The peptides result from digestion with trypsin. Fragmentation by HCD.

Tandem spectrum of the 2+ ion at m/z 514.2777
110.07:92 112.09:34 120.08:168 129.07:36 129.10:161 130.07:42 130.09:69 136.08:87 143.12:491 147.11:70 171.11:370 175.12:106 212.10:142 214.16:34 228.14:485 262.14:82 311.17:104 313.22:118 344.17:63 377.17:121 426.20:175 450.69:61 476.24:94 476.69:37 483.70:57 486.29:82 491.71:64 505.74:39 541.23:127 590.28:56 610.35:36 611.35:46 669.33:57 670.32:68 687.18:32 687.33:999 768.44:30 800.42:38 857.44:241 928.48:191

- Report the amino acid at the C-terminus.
  Lysine, written K.

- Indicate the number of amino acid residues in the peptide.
  It has 10 residues.

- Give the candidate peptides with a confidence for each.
  VAGLPNVDDK (99%)

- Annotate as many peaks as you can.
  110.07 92 n/a
112.09 34 n/a
120.08 168 n/a
129.07 36 int. AG
129.10 161 y1-H2O
130.07 42 n/a
130.09 69 y1-NH3
136.08 87 n/a
143.12 491 a2
147.11 70 y1
171.11 370 b2
175.12 106 n/a
212.10 142 int. PN
214.16 34 n/a
228.14 485 b3
262.14 82 y2
311.17 104 int. PNV
313.22 118 n/a
344.17 63 y6++
377.17 121 y3
426.20 175 int. PNVD
450.69 61 n/a
476.24 94 y4
476.69 37 n/a
483.70 57 n/a
486.29 82 n/a
491.71 64 n/a
505.74 39 n/a
541.23 127 int. PNVDD
590.28 56 y5
610.35 36 n/a
611.35 46 n/a
669.33 57 y6-H2O
670.32 68 n/a
687.18 32 n/a
687.33 999 y6
768.44 30 n/a
800.42 38 y7
857.44 241 y8
928.48 191 y9

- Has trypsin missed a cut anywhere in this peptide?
  Missed cleavages: none.

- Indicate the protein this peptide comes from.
  Cytochrome B pre-mRNA-processing protein 6 (CBP6, P07253), residues 43 to 52.

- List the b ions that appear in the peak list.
  b2 and b3.

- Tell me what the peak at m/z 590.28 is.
  The identity of the m/z 590.28 peak is y5: the last 5 residues (NVDDK), charge 1+.